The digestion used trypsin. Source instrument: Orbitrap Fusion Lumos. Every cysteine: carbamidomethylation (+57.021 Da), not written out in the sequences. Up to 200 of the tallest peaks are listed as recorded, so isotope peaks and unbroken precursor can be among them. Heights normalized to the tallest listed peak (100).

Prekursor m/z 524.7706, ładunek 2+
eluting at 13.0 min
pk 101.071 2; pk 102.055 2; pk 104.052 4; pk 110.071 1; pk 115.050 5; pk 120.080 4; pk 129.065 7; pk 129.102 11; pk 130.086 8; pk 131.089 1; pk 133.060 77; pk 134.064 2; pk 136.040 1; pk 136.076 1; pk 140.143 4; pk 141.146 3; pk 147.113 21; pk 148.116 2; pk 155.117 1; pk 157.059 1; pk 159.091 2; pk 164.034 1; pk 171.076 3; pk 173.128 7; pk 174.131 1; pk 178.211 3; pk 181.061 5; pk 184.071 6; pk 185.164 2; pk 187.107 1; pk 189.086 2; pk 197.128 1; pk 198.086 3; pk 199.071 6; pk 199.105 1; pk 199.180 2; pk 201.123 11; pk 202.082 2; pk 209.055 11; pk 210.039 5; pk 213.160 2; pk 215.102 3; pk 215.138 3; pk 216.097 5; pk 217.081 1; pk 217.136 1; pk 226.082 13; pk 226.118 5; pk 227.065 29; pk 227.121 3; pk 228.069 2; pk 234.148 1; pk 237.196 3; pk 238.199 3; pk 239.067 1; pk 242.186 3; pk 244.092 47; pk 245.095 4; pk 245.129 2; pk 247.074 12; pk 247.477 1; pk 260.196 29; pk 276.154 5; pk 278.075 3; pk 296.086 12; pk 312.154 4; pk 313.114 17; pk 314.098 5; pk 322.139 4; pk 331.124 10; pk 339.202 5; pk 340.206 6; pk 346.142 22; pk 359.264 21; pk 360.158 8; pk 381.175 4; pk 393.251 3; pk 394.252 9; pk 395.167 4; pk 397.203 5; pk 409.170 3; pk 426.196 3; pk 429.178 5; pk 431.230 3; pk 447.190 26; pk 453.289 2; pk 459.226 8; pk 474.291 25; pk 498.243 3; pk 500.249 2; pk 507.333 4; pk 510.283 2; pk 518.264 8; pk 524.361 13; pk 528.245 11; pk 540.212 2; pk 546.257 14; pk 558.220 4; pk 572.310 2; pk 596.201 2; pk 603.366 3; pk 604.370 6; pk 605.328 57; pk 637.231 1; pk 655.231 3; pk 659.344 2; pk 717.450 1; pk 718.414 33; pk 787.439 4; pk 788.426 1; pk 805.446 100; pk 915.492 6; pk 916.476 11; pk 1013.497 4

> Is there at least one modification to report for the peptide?
No, none to report.

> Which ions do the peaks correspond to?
{"147.113": "y(1) +K", "260.196": "y(2) +L", "359.264": "y(3) +V", "474.291": "y(4) +D", "605.328": "y(5) +M", "718.414": "y(6) +I", "805.446": "y(7) +S", "244.092": "b(2) +DQ", "331.124": "b(3) +S", "129.102": "y(1)-H2O", "130.086": "y(1)-NH3", "242.186": "y(2)-H2O", "787.439": "y(7)-H2O", "788.426": "y(7)-NH3", "915.492": "y(8)-H2O", "916.476": "y(8)-NH3", "226.082": "b(2)-H2O", "227.065": "b(2)-NH3", "313.114": "b(3)-H2O", "314.098": "b(3)-NH3", "426.196": "b(4)-H2O", "558.220": "b(5)-NH3", "216.097": "a(2)", "173.128": "int. SI-CO", "185.164": "int. VL-CO", "187.107": "int. DV-CO", "201.123": "int. SI", "213.160": "int. VL", "215.102": "int. DV", "217.136": "int. IM-CO", "245.129": "int. IM", "247.074": "int. MD", "346.142": "int. MDV", "360.158": "int. IMD", "447.190": "int. SIMD", "459.226": "int. IMDV", "101.071": "Q immonium", "104.052": "M immonium", "131.089": "y(1)-NH3 isotope", "148.116": "y(1) isotope", "174.131": "int. SI-CO isotope", "228.069": "b(2)-NH3 isotope", "245.095": "b(2) isotope"}

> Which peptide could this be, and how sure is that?
- DQSIMDVLK | confident, 99%